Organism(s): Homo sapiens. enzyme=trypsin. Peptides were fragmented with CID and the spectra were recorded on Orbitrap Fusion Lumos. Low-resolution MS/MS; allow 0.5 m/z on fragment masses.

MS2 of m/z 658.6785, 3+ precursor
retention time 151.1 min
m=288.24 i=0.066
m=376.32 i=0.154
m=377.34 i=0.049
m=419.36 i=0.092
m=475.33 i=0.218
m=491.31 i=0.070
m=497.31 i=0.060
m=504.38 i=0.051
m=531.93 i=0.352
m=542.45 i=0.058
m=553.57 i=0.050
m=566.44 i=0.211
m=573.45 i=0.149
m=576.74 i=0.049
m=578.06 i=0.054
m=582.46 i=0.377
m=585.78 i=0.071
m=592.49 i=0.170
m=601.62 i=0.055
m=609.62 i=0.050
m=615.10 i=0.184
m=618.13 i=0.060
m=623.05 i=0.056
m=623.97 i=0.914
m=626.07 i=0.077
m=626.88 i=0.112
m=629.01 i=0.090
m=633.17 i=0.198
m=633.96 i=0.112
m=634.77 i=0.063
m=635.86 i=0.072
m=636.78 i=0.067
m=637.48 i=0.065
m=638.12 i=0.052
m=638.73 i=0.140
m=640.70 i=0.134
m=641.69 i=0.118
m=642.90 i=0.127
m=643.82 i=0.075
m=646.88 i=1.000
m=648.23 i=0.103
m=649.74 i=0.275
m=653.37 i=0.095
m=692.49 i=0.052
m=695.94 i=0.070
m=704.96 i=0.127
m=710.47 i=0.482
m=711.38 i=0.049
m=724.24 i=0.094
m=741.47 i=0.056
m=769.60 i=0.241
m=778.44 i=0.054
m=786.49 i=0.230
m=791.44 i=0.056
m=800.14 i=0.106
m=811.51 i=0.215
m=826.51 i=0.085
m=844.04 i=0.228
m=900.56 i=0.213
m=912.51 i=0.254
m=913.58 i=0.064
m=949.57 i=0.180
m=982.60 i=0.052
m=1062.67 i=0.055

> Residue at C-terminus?
Arginine [R].

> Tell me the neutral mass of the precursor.
1973.014 Da, calculated as (m/z − 1.00728) × 3.

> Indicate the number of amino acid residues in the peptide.
Length: 16 residues.

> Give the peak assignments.
288.24 y2, 419.36 y3, 566.44 y4, 653.37 y5, 710.47 y6, 811.51 y7, 912.51 y8, 786.49 b6, 949.57 b7, 475.33 b7++, 1062.67 b8, 531.93 b8++, 633.17 b10++, 704.96 b12++, 844.04 b14++, 900.56 b15++, 692.49 y6-H2O, 504.38 y9-H2O++, 573.45 b9-H2O++, 623.97 b10-H2O++, 695.94 b12-H2O++, 769.60 b13-H2O++, 582.46 b9++ or b4-H2O, 711.38 y6 isotope, 913.58 y8 isotope

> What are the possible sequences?
[TMT6plex]-TAPTGEYLTTGSFMIR (near certain)

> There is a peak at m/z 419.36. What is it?
The peak at m/z 419.36 is assigned to y3, which represents the last 3 residues (MIR), charge 1+.